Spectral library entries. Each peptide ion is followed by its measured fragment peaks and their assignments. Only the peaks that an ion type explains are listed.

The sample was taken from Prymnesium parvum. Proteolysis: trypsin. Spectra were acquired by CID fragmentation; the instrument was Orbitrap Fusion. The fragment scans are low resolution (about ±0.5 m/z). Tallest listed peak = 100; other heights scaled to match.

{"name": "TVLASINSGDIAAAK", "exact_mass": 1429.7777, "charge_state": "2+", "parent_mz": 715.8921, "mass_to_charge": [218.1, 272.2, 289.2, 314.1, 357.2, 360.2, 367.2, 385.3, 454.3, 472.2, 567.3, 568.4, 585.4, 588.3, 606.9, 615.8, 645.4, 681.4, 699.4, 706.9, 732.4, 768.5, 786.4, 829.4, 846.4, 942.5, 958.6, 959.5, 1029.5, 1046.6, 1071.6, 1100.6, 1117.6, 1124.6, 1142.7, 1185.6, 1195.7, 1230.6], "height": [4.1, 7.2, 15.6, 13.0, 5.0, 12.6, 6.4, 17.7, 11.2, 14.4, 37.9, 3.8, 21.0, 4.6, 16.2, 75.2, 33.4, 9.3, 8.8, 50.1, 28.6, 6.8, 7.7, 6.1, 100.0, 5.8, 6.3, 36.7, 3.5, 65.0, 8.6, 4.0, 41.7, 6.2, 18.4, 11.8, 4.5, 13.2], "ion": ["y2", "y3-NH3", "y3", "b3", "a4", "y4", "b4-H2O", "b4", "b5-H2O", "b5", "b6-H2O", "b6-H2O isotope", "b6", "y6", "y13-H2O²⁺", "y13²⁺", "y7", "b7-H2O", "b7", "precursor-H2O²⁺", "y8", "b8-H2O", "b8", "y9-NH3", "y9", "y10-NH3", "b10", "y10", "y11-NH3", "y11", "b11", "y12-NH3", "y12", "b12-H2O", "b12", "a13", "b13-H2O", "y13"]}
ID confidence: near certain, 99%

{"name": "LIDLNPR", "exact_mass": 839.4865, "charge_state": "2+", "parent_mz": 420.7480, "mass_to_charge": [199.2, 227.2, 272.3, 342.2, 386.3, 411.8, 569.3, 614.4, 666.3], "height": [42.7, 42.0, 6.7, 9.5, 9.1, 28.1, 3.9, 100.0, 7.5], "ion": ["a2", "b2", "y2", "b3", "y3", "precursor-H2O²⁺", "b5", "y5", "b6"]}
ID confidence: very likely, 95%

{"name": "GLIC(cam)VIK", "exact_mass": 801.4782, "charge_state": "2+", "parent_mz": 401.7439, "mass_to_charge": [130.1, 143.1, 147.1, 171.1, 260.2, 284.2, 316.7, 359.2, 373.3, 392.7, 444.2, 519.3, 520.2, 543.2, 544.3, 632.4, 633.4, 656.4, 657.4], "height": [4.6, 41.5, 19.6, 40.8, 8.9, 14.4, 17.7, 2.8, 2.3, 2.4, 2.1, 31.3, 8.9, 7.7, 3.0, 100.0, 47.8, 25.1, 12.3], "ion": ["y1-NH3", "a2", "y1", "b2", "y2", "b3", "y5²⁺", "y3", "y6²⁺", "precursor-H2O²⁺", "b4", "y4", "y4 isotope", "b5", "b5 isotope", "y5", "y5 isotope", "b6", "b6 isotope"]}
ID confidence: near certain, 99%

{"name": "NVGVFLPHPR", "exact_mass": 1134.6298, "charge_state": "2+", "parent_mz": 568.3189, "mass_to_charge": [175.1, 186.1, 197.1, 214.1, 271.1, 272.2, 342.2, 353.2, 370.2, 409.3, 461.8, 500.3, 506.3, 511.3, 517.2, 518.2, 559.3, 602.4, 613.3, 619.5, 630.3, 766.5, 864.5, 922.6, 961.5], "height": [4.7, 12.6, 5.2, 29.7, 20.6, 23.7, 12.4, 4.6, 18.6, 4.7, 30.8, 3.4, 91.1, 9.0, 12.2, 3.4, 45.6, 21.3, 27.9, 18.4, 14.3, 100.0, 16.4, 56.7, 5.3], "ion": ["y1", "a2", "b2-NH3", "b2", "b3", "y2", "a4", "b4-NH3", "b4", "y3", "y8²⁺", "b5-NH3", "y4", "y9²⁺", "b5", "b5 isotope", "precursor-H2O²⁺", "y5-NH3 or a6", "b6-NH3", "y5", "b6", "y6", "b8", "y8", "b9"]}
ID confidence: near certain, 99%